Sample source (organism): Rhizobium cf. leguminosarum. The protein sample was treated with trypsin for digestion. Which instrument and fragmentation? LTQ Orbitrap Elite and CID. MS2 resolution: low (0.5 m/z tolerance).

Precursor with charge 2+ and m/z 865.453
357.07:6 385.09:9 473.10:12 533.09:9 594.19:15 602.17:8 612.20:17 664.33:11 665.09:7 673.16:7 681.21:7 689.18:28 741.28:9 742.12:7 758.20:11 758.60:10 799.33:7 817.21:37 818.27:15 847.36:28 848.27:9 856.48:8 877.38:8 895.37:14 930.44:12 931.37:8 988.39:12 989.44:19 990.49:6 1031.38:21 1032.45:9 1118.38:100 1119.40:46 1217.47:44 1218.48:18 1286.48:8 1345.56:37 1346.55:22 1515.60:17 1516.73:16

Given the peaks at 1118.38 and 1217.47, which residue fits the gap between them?
The step is 99.09; valine (V) has residue mass 99.07 and matches it.

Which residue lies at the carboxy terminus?
Lysine (K).

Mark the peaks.
| m/z | ion |
|---|---|
| 473.10 | y3+ |
| 602.17 | y4+ |
| 689.18 | y5+ |
| 817.21 | y6+ |
| 930.44 | y7+ |
| 1031.38 | y8+ |
| 1118.38 | y9+ |
| 1217.47 | y10+ |
| 1345.56 | y11+ |
| 673.16 | y11++ |
| 1515.60 | y13+ |
| 758.20 | y13++ |
| 385.09 | b4+ |
| 612.20 | b6+ |
| 799.33 | y6-H2O+ |
| 664.33 | y11-H2O++ |
| 594.19 | b6-H2O+ |
| 681.21 | b7-H2O+ |
| 895.37 | b9-H2O+ |
| 357.07 | a4+ |
| 856.48 | prec-H2O++ |
| 818.27 | y6+ isotope |
| 931.37 | y7+ isotope |
| 1032.45 | y8+ isotope |
| 1119.40 | y9+ isotope |
| 1218.48 | y10+ isotope |
| 1346.55 | y11+ isotope |
| 1516.73 | y13+ isotope |

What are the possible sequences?
TIGIQVSTIQSEYYK 99%

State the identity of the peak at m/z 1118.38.
Ion y9+ is the peak at m/z 1118.38: the last 9 residues (STIQSEYYK), charge 1+.

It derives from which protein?
Amino acid ABC transporter substrate-binding protein (A4U53_15800, A0A179BXX9, Rhizobium leguminosarum), residues 132 to 146 (other genes whose proteins hold it: 18).